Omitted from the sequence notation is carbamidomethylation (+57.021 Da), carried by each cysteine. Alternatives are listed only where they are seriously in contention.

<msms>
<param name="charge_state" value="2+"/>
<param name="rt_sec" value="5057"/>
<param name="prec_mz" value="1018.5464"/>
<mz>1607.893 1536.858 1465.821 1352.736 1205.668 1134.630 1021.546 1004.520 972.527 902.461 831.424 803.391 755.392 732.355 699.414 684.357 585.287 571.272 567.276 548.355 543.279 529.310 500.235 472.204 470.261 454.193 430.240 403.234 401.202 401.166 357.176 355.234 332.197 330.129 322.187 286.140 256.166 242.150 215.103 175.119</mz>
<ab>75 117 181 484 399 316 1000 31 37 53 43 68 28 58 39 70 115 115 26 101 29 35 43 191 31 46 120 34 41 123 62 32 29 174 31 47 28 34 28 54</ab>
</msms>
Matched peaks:
m/z 175.119: y1 +R
m/z 322.187: y2 +F
m/z 548.355: y4 +LL
m/z 1021.546: y8
m/z 1134.630: y9 +L
m/z 1205.668: y10 +A
m/z 1352.736: y11 +F
m/z 1465.821: y12 +L
m/z 1536.858: y13 +A
m/z 1607.893: y14 +A
m/z 215.103: b2 +VD
m/z 330.129: b3 +D
m/z 500.235: b5 +VA
m/z 571.272: b6 +A
m/z 684.357: b7 +L
m/z 831.424: b8 +F
m/z 902.461: b9 +A
m/z 1004.520: y8-NH3
m/z 543.279: a6
m/z 242.150: VAA internal
m/z 256.166: AAL internal
m/z 286.140: DVA internal
m/z 332.197: ALF internal
m/z 355.234: VAAL internal
m/z 357.176: DVAA internal
m/z 401.166: DDVA internal
m/z 403.234: AALF internal
Candidates, best first:
1. VDDVAALFALPFNDLLFR [firm, 99%]
Calculated mass: 2035.0779 Da
Mass error: +0.2 ppm
Explained intensity: 82%
Bond coverage: 12 of 17
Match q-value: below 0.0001
Source protein: Biotin synthase (bioB, Q0KF86)
Organism: Cupriavidus necator
Measured neutral mass: 2035.078 Da
Order not fixed by the main ion series: V1-D2, P11-D14

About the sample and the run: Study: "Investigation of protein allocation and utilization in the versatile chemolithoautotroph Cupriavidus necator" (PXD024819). The biological source of the sample is Cupriavidus necator H16. Sample conditions: strain: H16 (DSM 428); genome: GCA_000009285.2; material: whole cells; setting: chemostat steady state; medium: minimal medium, ammonium limitation (fructose carbon source); dilution rate: 0.20 per hour. Proteins were subjected to digestion with trypsin. Which instrument and fragmentation? Q Exactive HF and HCD.